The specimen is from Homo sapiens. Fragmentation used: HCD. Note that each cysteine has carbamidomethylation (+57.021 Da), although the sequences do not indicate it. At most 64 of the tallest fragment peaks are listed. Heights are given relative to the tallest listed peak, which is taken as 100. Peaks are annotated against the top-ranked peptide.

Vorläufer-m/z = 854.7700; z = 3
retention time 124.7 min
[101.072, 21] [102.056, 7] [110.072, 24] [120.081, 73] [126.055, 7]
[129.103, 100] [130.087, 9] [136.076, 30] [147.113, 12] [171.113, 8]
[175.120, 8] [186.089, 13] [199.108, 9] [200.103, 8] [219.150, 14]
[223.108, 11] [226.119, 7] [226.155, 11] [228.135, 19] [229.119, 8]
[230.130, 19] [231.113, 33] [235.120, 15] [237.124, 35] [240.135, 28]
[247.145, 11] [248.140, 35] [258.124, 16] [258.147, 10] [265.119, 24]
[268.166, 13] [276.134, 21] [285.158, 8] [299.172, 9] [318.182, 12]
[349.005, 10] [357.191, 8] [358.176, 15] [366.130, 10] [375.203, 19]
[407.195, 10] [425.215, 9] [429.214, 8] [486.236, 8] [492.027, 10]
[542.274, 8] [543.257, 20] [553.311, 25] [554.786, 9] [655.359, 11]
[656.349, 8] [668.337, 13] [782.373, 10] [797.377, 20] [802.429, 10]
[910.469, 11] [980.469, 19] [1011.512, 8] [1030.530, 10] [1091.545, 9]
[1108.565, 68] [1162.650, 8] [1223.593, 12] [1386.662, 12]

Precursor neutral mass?
The neutral mass is 2561.288 Da, from (m/z − 1.00728) × 3.

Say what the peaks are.
101.072 = a1; 102.056 = immonium E; 120.081 = immonium F; 129.103 = y1-H2O; 130.087 = y1-NH3; 136.076 = immonium Y; 147.113 = y1; 171.113 = int. GI; 186.089 = int. QG; 199.108 = int. PT; 219.150 = int. FV-CO; 228.135 = int. VQ; 229.119 = int. VE; 240.135 = int. EK-H2O; 247.145 = int. FV; 248.140 = a2; 258.124 = b2-H2O; 258.147 = int. EK; 276.134 = b2; 285.158 = int. VQG; 299.172 = int. QGI; 318.182 = int. GIF; 357.191 = b3-H2O; 358.176 = b3-NH3; 366.130 = int. DSY; 375.203 = b3; 407.195 = int. KYD; 486.236 = b4-NH3; 542.274 = b5-H2O; 543.257 = b5-NH3; 553.311 = y4; 554.786 = y9(2+); 655.359 = b6-H2O; 668.337 = y5; 797.377 = y6; 802.429 = b7-H2O; 910.469 = y7; 1011.512 = y8; 1030.530 = y17(2+); 1091.545 = y9-NH3; 1108.565 = y9; 1223.593 = y10; 1386.662 = y11

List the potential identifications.
QFVQGIFVEKYDPTIEDSYRK
Est. probability: 0.99